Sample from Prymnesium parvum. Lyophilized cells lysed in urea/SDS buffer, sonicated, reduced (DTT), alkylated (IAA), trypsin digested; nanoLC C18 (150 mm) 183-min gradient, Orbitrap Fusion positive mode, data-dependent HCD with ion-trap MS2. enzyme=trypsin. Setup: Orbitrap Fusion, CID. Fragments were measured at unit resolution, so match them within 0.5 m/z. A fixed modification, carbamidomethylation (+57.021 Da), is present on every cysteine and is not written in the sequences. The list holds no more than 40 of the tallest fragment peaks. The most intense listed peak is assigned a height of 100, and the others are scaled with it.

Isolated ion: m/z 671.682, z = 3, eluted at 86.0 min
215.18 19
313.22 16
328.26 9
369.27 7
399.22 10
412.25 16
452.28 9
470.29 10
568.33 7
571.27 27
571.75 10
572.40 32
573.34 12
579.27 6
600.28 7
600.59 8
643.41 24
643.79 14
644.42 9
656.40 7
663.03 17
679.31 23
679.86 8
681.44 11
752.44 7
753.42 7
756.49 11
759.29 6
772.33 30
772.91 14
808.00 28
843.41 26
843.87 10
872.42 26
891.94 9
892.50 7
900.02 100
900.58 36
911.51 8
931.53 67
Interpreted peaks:
872.42: y8
579.27: y10++
643.79: y11++
679.31: y12++
772.33: y13++
808.00: y14++
843.41: y15++
900.02: y16++
600.59: y16+++
215.18: b2
328.26: b3
399.22: b4
470.29: b5
656.40: b6
571.27: b10++
452.28: b5-H2O
Candidate sequences:
#1 TILAAWAEERPEVTAAER	0.90
Mods: none; Chemical formula: C88H141N25O29; Monoisotopic mass: 2012.0327 Da; Matched intensity: 50%; Organism: Prymnesium parvum; Observed mass: 2012.024 Da; Order not fixed by the main ion series: T1-I2, E9-R10, P11-R18